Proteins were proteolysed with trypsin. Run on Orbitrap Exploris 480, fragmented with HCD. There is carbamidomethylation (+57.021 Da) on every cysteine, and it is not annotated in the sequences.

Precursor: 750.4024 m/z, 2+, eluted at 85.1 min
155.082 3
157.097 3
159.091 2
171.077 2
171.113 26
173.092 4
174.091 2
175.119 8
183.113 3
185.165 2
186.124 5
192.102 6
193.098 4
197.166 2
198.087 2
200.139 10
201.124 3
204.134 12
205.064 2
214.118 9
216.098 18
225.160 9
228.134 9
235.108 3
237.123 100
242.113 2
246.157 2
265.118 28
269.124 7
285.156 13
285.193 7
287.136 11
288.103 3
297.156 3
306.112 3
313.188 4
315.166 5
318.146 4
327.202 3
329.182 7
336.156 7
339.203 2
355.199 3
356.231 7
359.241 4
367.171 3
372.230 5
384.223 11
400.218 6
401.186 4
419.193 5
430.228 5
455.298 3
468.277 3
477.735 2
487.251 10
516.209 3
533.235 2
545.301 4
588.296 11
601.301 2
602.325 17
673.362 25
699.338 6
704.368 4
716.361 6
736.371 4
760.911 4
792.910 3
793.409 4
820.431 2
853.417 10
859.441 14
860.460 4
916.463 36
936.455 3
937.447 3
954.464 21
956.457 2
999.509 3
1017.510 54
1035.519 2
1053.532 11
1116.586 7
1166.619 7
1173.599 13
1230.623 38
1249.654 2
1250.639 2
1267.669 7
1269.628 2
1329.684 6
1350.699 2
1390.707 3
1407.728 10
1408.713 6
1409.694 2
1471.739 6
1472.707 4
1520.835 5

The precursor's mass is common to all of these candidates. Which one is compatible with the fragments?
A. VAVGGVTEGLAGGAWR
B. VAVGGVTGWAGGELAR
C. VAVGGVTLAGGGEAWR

B

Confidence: 99%
Peak annotations: Imm-W = 159.091 | b2 = 171.113 | y1 = 175.119 | int VGG = 214.118 | int AVG = 228.134 | y2 = 246.157 | int AVGG = 285.156 | int VGGV = 313.188 | int GGVT = 315.166 | b4 = 327.202 | a5 = 356.231 | y3 = 359.241 | b5 = 384.223 | y8^2+ = 430.228 | y5 = 545.301 | y6 = 602.325 | y7 = 673.362 | y8 = 859.441 | y9 = 916.463 | y10-18 = 999.509 | y10 = 1017.510 | y11 = 1116.586 | y12 = 1173.599 | y13 = 1230.623 | y14 = 1329.684
Probably co-isolated: TYATNILGM[+15.9949]TLVTHQTGPEGK (3+, m/z 750.05): y2 = 204.134 | b2 = 265.118 | b3 = 336.156 | y5 = 487.251 | y6 = 588.296 | y7 = 716.361 | y8 = 853.417 | y9 = 954.464 | y10 = 1053.532 | y11 = 1166.619 | y12 = 1267.669